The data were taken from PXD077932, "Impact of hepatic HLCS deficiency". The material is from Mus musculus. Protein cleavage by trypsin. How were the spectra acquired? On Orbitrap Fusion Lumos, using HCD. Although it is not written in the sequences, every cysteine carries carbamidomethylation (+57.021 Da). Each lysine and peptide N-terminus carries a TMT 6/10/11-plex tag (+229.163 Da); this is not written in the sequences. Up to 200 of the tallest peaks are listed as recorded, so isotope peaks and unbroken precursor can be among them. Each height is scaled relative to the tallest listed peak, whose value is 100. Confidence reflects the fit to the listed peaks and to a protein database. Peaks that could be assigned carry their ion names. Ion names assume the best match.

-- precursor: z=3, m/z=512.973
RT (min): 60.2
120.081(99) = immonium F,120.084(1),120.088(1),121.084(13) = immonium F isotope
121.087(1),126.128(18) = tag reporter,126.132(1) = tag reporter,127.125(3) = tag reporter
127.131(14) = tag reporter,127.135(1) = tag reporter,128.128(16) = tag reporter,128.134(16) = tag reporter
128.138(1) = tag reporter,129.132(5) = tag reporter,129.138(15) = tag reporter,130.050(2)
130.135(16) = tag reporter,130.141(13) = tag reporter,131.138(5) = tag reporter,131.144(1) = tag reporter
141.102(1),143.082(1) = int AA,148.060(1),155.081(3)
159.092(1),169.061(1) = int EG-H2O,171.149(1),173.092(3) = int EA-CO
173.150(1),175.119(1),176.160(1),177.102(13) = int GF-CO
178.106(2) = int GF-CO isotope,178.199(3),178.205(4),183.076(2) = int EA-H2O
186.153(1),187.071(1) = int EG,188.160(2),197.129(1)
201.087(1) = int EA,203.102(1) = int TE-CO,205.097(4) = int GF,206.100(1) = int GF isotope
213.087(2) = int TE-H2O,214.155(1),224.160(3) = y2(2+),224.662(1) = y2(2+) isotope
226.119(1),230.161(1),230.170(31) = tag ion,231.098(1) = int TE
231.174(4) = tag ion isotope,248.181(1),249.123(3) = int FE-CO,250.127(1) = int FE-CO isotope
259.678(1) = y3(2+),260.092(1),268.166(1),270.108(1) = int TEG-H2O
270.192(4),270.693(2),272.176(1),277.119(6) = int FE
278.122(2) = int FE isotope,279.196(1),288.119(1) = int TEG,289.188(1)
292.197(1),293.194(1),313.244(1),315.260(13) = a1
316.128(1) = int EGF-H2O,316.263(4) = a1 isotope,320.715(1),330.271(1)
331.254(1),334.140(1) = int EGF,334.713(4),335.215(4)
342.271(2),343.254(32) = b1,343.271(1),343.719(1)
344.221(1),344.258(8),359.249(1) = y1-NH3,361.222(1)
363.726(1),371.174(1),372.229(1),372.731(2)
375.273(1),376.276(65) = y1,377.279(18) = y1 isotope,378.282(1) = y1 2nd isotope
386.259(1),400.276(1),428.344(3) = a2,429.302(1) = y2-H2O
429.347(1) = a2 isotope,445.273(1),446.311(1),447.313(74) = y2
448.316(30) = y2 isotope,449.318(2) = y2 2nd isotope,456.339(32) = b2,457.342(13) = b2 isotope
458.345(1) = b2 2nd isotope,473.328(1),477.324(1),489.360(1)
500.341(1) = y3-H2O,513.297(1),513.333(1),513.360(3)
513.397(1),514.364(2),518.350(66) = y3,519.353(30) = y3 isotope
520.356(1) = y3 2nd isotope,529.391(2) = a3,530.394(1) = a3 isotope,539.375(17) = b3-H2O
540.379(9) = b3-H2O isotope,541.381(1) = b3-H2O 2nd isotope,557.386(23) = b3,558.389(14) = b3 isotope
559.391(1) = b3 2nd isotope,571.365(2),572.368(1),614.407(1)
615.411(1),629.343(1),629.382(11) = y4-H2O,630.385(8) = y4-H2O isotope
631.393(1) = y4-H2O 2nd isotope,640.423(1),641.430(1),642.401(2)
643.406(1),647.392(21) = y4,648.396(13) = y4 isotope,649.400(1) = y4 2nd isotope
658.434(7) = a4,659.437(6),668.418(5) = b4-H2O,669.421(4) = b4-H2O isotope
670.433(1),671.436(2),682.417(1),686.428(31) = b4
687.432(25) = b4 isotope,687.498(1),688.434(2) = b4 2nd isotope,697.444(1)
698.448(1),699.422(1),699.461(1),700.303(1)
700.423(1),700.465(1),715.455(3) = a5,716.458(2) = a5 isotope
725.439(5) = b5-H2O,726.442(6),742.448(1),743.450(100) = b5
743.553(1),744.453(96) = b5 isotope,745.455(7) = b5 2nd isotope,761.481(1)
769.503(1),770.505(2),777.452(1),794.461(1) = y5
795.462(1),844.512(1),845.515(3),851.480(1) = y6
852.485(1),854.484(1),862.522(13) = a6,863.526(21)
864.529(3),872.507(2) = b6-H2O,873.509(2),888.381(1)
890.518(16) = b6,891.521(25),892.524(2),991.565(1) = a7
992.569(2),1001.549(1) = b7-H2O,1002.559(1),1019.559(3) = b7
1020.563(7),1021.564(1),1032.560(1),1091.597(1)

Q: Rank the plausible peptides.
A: IITEGFEAAK [0.99]

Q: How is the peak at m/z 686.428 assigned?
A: The ion b4 accounts for m/z 686.428: the first 4 residues (IITE), charge 1+.

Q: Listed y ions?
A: y1, y2, y3, y4, y5 and y6.

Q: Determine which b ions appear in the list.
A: b1, b2, b3, b4, b5, b6 and b7.